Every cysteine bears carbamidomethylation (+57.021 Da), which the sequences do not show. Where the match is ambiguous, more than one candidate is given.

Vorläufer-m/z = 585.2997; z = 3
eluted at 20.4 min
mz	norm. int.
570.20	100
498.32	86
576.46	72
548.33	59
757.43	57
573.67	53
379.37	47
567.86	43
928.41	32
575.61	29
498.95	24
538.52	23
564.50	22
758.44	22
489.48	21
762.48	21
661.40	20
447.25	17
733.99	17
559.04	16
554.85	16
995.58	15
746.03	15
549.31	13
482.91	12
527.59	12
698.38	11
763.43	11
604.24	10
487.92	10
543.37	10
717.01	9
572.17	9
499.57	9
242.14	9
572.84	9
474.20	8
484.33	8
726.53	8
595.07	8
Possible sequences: {"AAREDKGTYTITASNR": "fairly high, 90%"}
Molecular formula: C72H120N24O27 | Theoretical neutral mass: 1752.8755 Da | Precursor mass error: +1.0 ppm | Intensity explained: 21% | Bonds covered: 7 of 15 | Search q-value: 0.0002 | Protein: Titin (Ttn, A2ASS6) | Species: Mus musculus | Stretches of unproven order: A1-D5, K6-Y9, A13-S14
Matched peaks: 447.25 = y4, 487.92 = b9-H2O^2, 489.48 = b14^3, 527.59 = b15^3, 543.37 = b5, 548.33 = y5, 549.31 = y5+i, 595.07 = b11-H2O^2, 604.24 = b11^2, 661.40 = y6, 762.48 = y7, 763.43 = y7+i

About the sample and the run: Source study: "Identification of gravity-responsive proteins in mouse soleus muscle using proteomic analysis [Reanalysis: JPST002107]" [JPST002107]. The sample under study is from Mus musculus. Soleus muscle proteins, apparently split into soluble and insoluble fractions, tryptic digestion, LC-MS/MS data-dependent acquisition on LTQ Orbitrap Elite; Mascot search against UniProt, 1% FDR; label-free quantification in Progenesis. The sample: strain: C57BL/6J; material: soleus muscle; treatment: hindlimb unloading. The sample was digested using trypsin. Tandem mass spectra were obtained on LTQ Orbitrap Elite. The fragment scans are low resolution (about ±0.5 m/z).